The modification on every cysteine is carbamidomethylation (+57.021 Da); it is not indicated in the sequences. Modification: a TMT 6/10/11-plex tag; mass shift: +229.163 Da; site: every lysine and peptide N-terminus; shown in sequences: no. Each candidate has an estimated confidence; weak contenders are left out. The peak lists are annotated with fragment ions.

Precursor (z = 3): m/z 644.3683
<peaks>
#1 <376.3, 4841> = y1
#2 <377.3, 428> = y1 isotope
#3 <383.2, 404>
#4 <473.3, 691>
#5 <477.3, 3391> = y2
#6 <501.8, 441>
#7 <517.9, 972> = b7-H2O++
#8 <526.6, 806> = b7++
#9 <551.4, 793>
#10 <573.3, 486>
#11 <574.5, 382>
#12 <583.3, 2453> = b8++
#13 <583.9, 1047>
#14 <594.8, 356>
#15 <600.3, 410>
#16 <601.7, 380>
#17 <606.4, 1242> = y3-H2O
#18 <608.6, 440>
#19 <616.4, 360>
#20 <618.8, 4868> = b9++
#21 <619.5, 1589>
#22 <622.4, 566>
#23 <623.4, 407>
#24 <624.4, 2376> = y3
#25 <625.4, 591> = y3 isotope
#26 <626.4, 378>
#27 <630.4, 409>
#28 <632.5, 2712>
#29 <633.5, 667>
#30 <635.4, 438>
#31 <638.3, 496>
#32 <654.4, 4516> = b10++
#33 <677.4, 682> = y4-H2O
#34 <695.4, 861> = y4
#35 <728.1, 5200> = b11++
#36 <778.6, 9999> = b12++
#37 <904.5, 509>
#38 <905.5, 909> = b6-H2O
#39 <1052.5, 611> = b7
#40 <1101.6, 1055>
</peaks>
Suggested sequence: LSFMNTELAAFTK
Reliability: near certain
Mods: only the fixed ones
Molecular formula: C83[13C]8H145N17[15N]2O24S
Calculated mass: 1930.0640 Da
Error: +9.9 ppm
Share of listed intensity explained: 74%
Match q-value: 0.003
Source protein: Protein S100-A11 (S100A11, P31949)
Location: 40-52
Taxon: Homo sapiens
Precursor neutral mass: 1930.083 Da
Cleavage: one end was not made by the enzyme
Residues the ladder does not order: L1-E7

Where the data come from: Sample origin: Homo sapiens. Sample details: material: formalin-fixed paraffin-embedded tumour tissue; clinical group: soft tissue sarcoma; mixed: 10 sarcoma patient samples plus pooled reference; fraction: high-pH fraction 04. Digestion protease: trypsin. The peptide ions were fragmented by CID; the mass spectrometer was Orbitrap Fusion Lumos. Fragments were measured at unit resolution, so match them within 0.5 m/z.